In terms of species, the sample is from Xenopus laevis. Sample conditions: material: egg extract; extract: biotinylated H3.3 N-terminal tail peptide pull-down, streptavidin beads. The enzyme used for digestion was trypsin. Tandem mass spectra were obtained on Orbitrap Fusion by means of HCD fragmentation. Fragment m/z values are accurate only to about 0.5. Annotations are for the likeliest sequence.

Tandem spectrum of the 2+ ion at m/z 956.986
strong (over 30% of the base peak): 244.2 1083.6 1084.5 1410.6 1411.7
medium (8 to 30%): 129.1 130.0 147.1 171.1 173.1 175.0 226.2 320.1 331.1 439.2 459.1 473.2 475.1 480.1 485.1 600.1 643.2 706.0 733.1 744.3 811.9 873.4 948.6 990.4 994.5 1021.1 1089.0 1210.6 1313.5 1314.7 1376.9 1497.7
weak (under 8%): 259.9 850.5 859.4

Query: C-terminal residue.
Arginine [R].

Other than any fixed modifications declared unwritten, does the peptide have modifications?
No.

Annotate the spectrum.
175.0: y1 +R | 473.2: y4 +QGI | 643.2: y6 +AV | 744.3: y7 +T | 873.4: y8 +E | 1083.6: y10 +PL | 1313.5: y12 +TE | 1410.6: y13 +P | 706.0: y13++ | 1497.7: y14 +S | 173.1: b2 +TA | 244.2: b3 +A | 600.1: b7 | 226.2: b3-H2O | 485.1: b6-H2O | 475.1: a6 | 1084.5: y10 13C | 1411.7: y13 13C

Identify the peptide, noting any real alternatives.
1) TAAGDSPTEPLETAVQGIR: 0.99

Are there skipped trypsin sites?
Count: 0.

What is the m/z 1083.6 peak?
The ion at m/z 1083.6 is y10, corresponding to the last 10 residues (PLETAVQGIR), charge 1+.

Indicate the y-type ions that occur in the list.
y1, y4, y6, y7, y8, y10, y12, y13 and y14.